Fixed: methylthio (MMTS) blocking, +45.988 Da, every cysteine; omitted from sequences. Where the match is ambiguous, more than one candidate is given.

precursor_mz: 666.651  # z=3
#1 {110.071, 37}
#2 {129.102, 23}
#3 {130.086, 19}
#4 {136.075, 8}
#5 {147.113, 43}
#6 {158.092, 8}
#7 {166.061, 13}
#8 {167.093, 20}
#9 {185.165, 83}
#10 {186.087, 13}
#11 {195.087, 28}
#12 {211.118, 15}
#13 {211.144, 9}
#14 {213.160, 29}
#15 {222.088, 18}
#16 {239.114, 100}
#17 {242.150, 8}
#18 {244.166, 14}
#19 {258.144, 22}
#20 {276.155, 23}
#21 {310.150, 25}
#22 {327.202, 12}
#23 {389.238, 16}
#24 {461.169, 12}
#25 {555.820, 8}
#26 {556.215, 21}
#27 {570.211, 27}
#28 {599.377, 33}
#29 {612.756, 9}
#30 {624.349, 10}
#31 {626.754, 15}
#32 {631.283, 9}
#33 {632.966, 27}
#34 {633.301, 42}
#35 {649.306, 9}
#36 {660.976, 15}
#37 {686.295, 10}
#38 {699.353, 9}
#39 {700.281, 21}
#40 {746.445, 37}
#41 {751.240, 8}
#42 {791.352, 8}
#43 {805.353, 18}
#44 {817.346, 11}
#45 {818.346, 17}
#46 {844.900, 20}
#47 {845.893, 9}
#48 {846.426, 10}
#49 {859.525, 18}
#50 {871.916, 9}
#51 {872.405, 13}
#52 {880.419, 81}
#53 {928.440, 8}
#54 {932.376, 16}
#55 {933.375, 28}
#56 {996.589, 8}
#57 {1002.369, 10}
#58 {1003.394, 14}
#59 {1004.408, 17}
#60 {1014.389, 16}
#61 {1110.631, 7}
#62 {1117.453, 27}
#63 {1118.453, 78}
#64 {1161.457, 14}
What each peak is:
* 110.071 = immonium H
* 129.102 = y1-H2O
* 130.086 = y1-NH3
* 136.075 = immonium Y
* 147.113 = y1
* 211.118 = a2
* 211.144 = internal PL
* 239.114 = b2
* 258.144 = y2-H2O
* 276.155 = y2
* 310.150 = b3
* 389.238 = y3
* 555.820 = y9 2+
* 570.211 = b9 2+
* 599.377 = y5
* 624.349 = y10 2+
* 626.754 = b10 2+
* 632.966 = y15 3+
* 633.301 = y15 3+ 13C
* 660.976 = precursor-NH3 3+
* 700.281 = b11 2+
* 746.445 = y6
* 805.353 = b13 2+
* 844.900 = y13 2+
* 859.525 = y7
* 880.419 = y14 2+
* 996.589 = y8
* 1110.631 = y9
Suggested sequence: THACYEHNHIFPLLEK - very high, 99%
Mods: only the fixed ones
Calculated monoisotopic mass: 1996.9288 Da
Cleavages seen: 12 of 15
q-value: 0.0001
Protein match: Phenylalanine-4-hydroxylase (Pah, P04176)
Residues: 200-215
Organism: Rattus norvegicus
Measured neutral mass: 1996.931 Da

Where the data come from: Taxon: Rattus norvegicus. Sample details: strain: BXH6 recombinant inbred; material: liver; genotype: Tuft1 nonsense mutant. Digestion enzyme: trypsin. Acquisition details: instrument Orbitrap Exploris 480, fragmentation HCD.